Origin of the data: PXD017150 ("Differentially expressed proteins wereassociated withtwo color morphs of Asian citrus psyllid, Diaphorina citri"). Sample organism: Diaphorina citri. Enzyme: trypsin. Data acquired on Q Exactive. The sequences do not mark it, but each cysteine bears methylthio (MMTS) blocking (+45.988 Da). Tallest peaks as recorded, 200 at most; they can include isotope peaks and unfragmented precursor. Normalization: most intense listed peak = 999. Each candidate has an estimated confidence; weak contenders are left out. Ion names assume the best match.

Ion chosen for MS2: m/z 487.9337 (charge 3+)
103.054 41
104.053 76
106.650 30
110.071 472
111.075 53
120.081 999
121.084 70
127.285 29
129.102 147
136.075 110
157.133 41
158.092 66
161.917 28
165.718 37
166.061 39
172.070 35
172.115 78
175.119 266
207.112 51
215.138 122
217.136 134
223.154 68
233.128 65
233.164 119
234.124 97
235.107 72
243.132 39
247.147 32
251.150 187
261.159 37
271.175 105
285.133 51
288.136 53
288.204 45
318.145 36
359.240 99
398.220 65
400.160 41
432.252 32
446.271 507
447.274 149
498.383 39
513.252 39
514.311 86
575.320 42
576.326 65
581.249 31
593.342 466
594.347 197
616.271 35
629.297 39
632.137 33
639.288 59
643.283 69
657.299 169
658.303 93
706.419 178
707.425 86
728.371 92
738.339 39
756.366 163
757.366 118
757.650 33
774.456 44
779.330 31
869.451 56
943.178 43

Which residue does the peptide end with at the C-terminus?
R, arginine.

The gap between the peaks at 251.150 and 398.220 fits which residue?
Gap 147.070: phenylalanine (F), residue mass 147.068.

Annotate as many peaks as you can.
y1 +R 175.12
y2 +L 288.20
y3 +A 359.24
y4 +S 446.27
y5 +F 593.34
y6 +L 706.42
b2 +LH 251.15
b3 +F 398.22
b6 +DSG 657.30
b7 +V 756.37
b8 +L 869.45
y1-NH3 158.09
y2-NH3 271.18
b6-H2O 639.29
a2 223.15
a7 728.37
internal FS-CO 207.11
internal LF-CO 233.16
internal FS 235.11
internal LF 261.16
internal HF 285.13
internal HFD 400.16
Imm-H 110.07
Imm-F 120.08
Imm-H+i 111.08
Imm-F+i 121.08
y4+i 447.27
y5+i 594.35
b6+i 658.30
y6+i 707.43
b7+i 757.37

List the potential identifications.
LHFDSGVLFSALR
Confidence in the match: 99%

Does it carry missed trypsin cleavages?
There are none.

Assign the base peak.
Assignment for m/z 120.081: Imm-F, i.e. the immonium ion of phenylalanine.

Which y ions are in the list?
y1, y2, y3, y4, y5 and y6.

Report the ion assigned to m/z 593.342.
The signal at m/z 593.342 corresponds to y5, namely the last 5 residues (FSALR), charge 1+.